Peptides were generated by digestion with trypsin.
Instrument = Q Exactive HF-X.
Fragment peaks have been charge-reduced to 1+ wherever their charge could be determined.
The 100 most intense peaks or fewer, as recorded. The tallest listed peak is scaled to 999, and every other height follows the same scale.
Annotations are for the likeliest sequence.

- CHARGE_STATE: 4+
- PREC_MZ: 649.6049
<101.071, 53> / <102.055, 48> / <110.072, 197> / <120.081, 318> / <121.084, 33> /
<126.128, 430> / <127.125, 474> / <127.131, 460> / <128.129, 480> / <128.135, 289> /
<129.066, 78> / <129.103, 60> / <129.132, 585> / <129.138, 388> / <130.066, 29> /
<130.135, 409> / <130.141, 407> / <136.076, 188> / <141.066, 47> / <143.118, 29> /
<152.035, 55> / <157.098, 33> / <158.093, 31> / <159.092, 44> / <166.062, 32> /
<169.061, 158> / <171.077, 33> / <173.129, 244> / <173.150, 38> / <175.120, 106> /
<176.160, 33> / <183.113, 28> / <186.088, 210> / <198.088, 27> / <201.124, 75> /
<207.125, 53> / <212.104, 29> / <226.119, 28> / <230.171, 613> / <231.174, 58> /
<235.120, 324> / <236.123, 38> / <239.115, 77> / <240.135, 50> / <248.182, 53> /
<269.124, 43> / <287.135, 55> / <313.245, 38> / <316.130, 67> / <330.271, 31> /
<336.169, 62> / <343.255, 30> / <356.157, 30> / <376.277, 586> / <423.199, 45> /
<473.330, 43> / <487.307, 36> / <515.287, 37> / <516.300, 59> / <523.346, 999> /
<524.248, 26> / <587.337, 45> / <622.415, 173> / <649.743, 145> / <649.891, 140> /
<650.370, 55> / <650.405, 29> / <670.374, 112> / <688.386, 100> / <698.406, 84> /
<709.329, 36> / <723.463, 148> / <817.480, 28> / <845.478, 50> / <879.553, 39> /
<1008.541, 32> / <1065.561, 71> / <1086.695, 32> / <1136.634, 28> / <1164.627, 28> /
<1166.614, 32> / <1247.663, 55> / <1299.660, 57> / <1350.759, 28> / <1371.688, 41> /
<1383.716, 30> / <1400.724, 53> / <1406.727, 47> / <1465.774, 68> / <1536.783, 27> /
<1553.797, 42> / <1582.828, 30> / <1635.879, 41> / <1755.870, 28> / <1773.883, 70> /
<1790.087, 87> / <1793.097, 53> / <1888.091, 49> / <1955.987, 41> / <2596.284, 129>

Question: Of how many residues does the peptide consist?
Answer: A total of 19 residues.

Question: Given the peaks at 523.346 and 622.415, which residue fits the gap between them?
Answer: The spacing comes out at 99.069. That corresponds to valine (V), residue mass 99.068.

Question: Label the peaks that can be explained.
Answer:
101.071 Q immonium
102.055 E immonium
110.072 H immonium
120.081 F immonium
121.084 F immonium M+1
126.128 reporter ion
127.125 reporter ion
127.131 reporter ion
128.129 reporter ion
128.135 reporter ion
129.103 internal GV-CO
129.132 reporter ion
129.138 reporter ion
130.135 reporter ion
130.141 reporter ion
136.076 Y immonium
157.098 internal GV
158.093 a2
169.061 b2-NH3
173.129 internal VT-CO
183.113 internal VT-H2O
186.088 b2
201.124 internal VT
207.125 internal PH-CO
212.104 internal PN
230.171 cleaved tag
231.174 cleaved tag M+1
235.120 internal PH
236.123 internal PH M+1
239.115 internal HT
269.124 b3-H2O
287.135 b3
336.169 internal PHT
356.157 b4-H2O
376.277 y1
423.199 internal TSPH
487.307 internal EK[+229.1629]
523.346 y2
622.415 y3
698.406 internal PNEK[+229.1629]
709.329 b7
723.463 y4
845.478 internal PNEK[+229.1629]F
879.553 y6
1008.541 internal PNEK[+229.1629]FY
1406.727 b11
1536.783 b12-NH3
1553.797 b12
1755.870 b14-H2O
1773.883 b14
1955.987 b16-H2O

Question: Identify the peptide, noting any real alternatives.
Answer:
* GQTSPHTPNEK[+229.1629]FYGVTVFK[+229.1629] | very high

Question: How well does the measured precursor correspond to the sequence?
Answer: +0.2 ppm, based on a calculated m/z of 649.6047.

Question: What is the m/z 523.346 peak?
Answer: m/z 523.346 is assigned as y2, that is, the last 2 residues (FK), charge 1+.

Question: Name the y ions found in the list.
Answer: y1, y2, y3, y4 and y6.